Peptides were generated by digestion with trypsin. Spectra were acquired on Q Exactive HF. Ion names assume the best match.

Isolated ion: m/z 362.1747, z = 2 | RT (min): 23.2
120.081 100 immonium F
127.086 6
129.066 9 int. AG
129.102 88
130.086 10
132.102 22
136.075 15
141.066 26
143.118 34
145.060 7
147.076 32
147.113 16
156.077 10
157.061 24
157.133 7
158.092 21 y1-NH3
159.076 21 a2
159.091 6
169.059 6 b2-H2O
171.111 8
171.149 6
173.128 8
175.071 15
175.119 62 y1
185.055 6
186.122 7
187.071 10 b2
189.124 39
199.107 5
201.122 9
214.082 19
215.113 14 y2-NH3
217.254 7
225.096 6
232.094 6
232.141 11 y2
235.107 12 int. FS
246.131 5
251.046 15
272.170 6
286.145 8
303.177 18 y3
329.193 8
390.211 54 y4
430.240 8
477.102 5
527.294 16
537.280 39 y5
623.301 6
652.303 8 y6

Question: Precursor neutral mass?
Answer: 722.335 Da; that is (m/z − 1.00728) times 2.

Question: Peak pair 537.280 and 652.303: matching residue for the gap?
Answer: The residue mass of aspartate (D) is 115.027, which matches the gap of 115.023.

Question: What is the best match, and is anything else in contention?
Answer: ADFSAGR
Confidence in the match: 99%